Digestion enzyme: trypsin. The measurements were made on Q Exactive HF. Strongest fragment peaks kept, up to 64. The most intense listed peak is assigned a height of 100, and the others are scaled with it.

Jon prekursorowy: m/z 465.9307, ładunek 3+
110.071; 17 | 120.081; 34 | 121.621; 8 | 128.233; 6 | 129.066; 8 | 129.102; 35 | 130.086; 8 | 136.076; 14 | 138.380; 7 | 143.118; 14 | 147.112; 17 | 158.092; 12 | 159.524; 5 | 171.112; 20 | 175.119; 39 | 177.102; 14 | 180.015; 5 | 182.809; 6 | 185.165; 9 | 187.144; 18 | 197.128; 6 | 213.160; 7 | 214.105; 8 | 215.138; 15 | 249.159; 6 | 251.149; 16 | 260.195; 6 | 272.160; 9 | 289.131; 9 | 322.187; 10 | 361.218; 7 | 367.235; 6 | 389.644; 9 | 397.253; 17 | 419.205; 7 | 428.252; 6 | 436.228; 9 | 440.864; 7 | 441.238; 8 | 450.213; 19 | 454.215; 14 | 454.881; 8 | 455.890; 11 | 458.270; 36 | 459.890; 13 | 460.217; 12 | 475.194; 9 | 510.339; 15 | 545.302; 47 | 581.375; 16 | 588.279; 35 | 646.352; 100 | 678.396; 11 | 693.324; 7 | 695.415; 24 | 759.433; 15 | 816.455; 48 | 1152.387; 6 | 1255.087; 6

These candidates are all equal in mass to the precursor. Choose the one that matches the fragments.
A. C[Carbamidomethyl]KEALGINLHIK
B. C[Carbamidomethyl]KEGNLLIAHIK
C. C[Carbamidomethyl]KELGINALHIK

Option C: C[Carbamidomethyl]KELGINALHIK.

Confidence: 98%
Marked peaks:
| m/z | ion |
|---|---|
| 147.11 | y1 |
| 260.20 | y2 |
| 397.25 | y3 |
| 510.34 | y4 |
| 581.38 | y5 |
| 695.42 | y6 |
| 289.13 | b2 |
| 588.28 | b5 |
| 129.10 | y1-H2O |
| 130.09 | y1-NH3 |
| 678.40 | y6-NH3 |
| 110.07 | Imm-H |